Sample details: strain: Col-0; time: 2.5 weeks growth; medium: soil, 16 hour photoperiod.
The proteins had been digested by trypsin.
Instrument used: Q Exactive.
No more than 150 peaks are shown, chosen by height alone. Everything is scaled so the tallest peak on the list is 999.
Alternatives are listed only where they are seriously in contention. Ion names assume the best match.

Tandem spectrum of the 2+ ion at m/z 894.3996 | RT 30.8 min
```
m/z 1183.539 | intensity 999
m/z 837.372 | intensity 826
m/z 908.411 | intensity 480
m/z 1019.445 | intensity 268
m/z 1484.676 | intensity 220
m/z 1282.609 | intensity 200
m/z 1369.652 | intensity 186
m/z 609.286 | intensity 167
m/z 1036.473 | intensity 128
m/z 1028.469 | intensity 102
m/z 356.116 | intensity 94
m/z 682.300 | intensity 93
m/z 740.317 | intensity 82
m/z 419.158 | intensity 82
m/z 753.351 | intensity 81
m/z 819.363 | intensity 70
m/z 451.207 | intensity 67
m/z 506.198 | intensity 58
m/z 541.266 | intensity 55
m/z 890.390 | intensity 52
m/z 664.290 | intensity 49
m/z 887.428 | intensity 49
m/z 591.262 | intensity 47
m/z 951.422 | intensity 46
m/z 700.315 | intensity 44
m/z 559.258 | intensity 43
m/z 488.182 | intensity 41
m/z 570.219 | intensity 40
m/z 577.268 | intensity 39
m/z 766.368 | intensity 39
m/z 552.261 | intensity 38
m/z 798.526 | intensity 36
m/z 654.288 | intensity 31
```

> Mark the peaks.
| m/z | ion |
|---|---|
| 451.207 | y4 |
| 552.261 | y5 +T |
| 609.286 | y6 +G |
| 740.317 | y7 +M |
| 837.372 | y8 +P |
| 908.411 | y9 +A |
| 1036.473 | y10 +Q |
| 1183.539 | y11 +F |
| 1282.609 | y12 +V |
| 1369.652 | y13 +S |
| 1484.676 | y14 +D |
| 419.158 | b4 |
| 506.198 | b5 +S |
| 951.422 | b9 |
| 591.262 | y6-H2O |
| 819.363 | y8-H2O |
| 890.390 | y9-H2O |
| 1019.445 | y10-NH3 |
| 488.182 | b5-H2O |
| 541.266 | b6-CH4SO |
| 887.428 | b9-CH4SO |

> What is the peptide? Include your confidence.
GM(+15.99)VDSVFQAPMGTGTHH
Confidence: 0.99

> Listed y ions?
y4, y5, y6, y7, y8, y9, y10, y11, y12, y13 and y14.

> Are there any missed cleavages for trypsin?
None were missed.